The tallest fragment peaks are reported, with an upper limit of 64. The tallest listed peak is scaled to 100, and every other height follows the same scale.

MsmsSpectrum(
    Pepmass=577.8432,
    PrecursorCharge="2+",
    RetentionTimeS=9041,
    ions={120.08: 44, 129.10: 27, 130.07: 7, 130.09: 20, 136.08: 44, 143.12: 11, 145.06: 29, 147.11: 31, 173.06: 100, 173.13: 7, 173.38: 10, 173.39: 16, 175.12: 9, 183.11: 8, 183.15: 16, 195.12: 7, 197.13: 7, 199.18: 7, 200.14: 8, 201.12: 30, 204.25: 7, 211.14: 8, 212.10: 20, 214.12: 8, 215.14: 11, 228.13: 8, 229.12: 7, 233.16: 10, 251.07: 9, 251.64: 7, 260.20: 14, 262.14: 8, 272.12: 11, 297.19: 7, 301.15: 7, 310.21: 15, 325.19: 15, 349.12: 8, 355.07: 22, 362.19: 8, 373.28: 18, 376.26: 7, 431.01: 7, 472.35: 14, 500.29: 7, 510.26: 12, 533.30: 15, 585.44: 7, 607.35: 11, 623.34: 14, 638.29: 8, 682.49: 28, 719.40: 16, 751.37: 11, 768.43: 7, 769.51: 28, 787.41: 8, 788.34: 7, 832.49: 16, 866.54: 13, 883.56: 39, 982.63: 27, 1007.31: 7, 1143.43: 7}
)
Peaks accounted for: 147.11 -> y1 +K, 260.20 -> y2 +L, 373.28 -> y3 +L, 472.35 -> y4 +V, 585.44 -> y5 +I, 682.49 -> y6 +P, 769.51 -> y7 +S, 883.56 -> y8 +N, 982.63 -> y9 +V, 173.06 -> b1 +(+43.01)-E, 272.12 -> b2 +V, 129.10 -> y1-18, 130.09 -> y1-17, 376.26 -> y7-18^2, 866.54 -> y8-17, 145.06 -> a1, 301.15 -> internal VNS, 310.21 -> internal PIV
Peptide candidates:
  (+43.01)-EVNSPIVLLK (prob. 0.90)
Mods: carbamylation on the N-terminus
Monoisotopic mass: 1153.6707 Da
Error: +1.0 ppm
Bond coverage: 9 of 9
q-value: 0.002

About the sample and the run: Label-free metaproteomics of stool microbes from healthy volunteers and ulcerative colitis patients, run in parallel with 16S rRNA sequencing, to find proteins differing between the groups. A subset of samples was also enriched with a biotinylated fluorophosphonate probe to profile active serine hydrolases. Conditions of this sample: organism: human gut microbiota; material: fecal microbes (stool). enzyme=trypsin. MS/MS on Orbitrap Fusion, fragmentation by HCD.